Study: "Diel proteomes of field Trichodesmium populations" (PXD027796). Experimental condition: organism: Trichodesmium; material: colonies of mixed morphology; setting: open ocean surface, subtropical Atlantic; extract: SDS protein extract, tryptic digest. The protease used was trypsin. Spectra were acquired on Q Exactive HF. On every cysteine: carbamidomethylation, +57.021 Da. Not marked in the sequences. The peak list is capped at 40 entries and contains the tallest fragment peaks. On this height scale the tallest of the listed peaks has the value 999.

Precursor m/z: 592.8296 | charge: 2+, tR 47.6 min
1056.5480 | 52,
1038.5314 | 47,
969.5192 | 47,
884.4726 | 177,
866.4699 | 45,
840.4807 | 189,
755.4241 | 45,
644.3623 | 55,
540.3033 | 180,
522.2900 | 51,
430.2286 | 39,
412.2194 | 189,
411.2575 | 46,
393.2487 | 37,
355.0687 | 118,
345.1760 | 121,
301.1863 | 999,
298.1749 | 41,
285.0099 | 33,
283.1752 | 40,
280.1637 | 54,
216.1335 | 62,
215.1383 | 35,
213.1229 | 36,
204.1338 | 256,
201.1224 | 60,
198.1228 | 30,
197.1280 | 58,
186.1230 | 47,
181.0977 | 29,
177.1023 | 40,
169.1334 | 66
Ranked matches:
- KSEPVTLEPGK 0.99
Modifications: none
Molecular formula: C52H89N13O18
Matched intensity: 90%
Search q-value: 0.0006
Measured neutral mass: 1183.645 Da
Order taken from the database: P4-V5, T6-L7
Annotation: 169.13 int(PV-CO), 186.12 y2-H2O, 197.13 int(PV), 198.12 b2-H2O, 201.12 int(VT), 204.13 y2, 215.14 int(TL), 216.13 b2, 280.16 int(PVT-H2O), 283.18 y3-H2O, 298.17 int(PVT), 301.19 y3, 345.18 b3, 411.26 int(PVTL), 412.22 y4-H2O, 430.23 y4, 540.30 int(PVTLE), 644.36 y6, 755.42 b7, 840.48 y8, 866.47 b8-H2O, 884.47 b8, 969.52 y9, 1038.53 b10, 1056.55 y10